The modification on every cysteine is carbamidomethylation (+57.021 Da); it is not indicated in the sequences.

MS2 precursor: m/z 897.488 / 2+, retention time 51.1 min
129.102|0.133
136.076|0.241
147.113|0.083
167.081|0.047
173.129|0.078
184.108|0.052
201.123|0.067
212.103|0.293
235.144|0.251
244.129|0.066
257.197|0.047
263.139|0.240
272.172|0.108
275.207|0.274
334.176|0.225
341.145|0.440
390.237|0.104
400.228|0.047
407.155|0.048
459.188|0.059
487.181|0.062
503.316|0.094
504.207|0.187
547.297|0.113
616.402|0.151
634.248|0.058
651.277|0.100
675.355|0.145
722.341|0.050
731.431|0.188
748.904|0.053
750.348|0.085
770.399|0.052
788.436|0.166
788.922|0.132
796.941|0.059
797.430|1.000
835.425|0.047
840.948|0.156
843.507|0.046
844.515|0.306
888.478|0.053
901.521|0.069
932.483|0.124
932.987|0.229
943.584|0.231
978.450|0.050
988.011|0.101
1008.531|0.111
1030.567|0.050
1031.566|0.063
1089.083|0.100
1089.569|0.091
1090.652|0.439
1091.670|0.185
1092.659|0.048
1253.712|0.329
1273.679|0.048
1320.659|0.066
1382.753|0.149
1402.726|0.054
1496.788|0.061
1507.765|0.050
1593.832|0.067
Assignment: LSPNEYFVLDIIN[Deamidated]KK
P(correct): 0.99
Molecular formula: C84H132N18O25
Monoisotopic mass: 1792.9611 Da
Explained intensity: 64%
Bond coverage: 14 of 14
Source protein: Protocadherin alpha-10 (PCDHA10, Q9Y5I2)
Measured neutral mass: 1792.961 Da
Stretches of unproven order: none
Peak annotations: 147.113 y1; 275.207 y2; 390.237 y3; 503.316 y4; 616.402 y5; 731.431 y6; 844.515 y7; 943.584 y8; 1090.652 y9; 1253.712 y10; 1382.753 y11; 1496.788 y12; 748.904 y12²⁺; 1593.832 y13; 797.430 y13²⁺; 840.948 y14²⁺; 201.123 b2; 129.102 y1-H2O; 257.197 y2-H2O; 788.922 y13-NH3²⁺; 173.129 a2; 888.478 precursor-H2O²⁺; 184.108 internal PN-CO; 212.103 internal PN; 244.129 internal N[Deamidated]K; 341.145 internal PNE; 407.155 internal NEY; 504.207 internal PNEY; 651.277 internal PNEYF; 750.348 internal PNEYFV; 136.076 immonium Y

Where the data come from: Organism of origin: Homo sapiens. Proteins were proteolysed with trypsin. Note that fragmentation was by HCD.